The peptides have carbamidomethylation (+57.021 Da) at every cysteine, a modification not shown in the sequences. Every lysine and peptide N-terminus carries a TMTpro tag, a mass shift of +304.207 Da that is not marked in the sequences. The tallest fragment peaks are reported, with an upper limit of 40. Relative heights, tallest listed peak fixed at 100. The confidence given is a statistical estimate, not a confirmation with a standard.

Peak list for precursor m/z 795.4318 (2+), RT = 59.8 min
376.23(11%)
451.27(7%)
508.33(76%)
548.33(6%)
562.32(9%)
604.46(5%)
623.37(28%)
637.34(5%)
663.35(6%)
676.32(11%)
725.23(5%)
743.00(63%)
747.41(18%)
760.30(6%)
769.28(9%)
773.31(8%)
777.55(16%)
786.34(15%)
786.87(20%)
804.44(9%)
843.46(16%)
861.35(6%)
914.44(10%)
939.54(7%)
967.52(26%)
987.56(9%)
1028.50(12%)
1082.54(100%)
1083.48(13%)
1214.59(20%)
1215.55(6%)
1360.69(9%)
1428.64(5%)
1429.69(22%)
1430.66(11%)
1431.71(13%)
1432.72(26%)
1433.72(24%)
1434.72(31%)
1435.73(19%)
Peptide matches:
1. AWNAGYDGK [99%]
Theoretical neutral mass: 1588.8495 Da; Precursor error: -0.3 ppm; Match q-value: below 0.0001; Observed mass: 1588.849 Da
Marked peaks: {"y1": 451.27, "y2": 508.33, "y3": 623.37, "y5": 843.46, "y6": 914.44, "y7": 1028.50, "y8": 1214.59, "b1": 376.23, "b2": 562.32, "b3": 676.32, "b4": 747.41, "b5": 804.44, "b6": 967.52, "b7": 1082.54, "a6": 939.54, "b7 isotope": 1083.48, "y8 isotope": 1215.55}

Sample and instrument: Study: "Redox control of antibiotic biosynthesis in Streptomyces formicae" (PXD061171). The sample material stems from Streptomyces formicae. Digestion was done with trypsin. Acquisition details: instrument Orbitrap Eclipse, fragmentation CID. The fragment scans are low resolution (about ±0.5 m/z).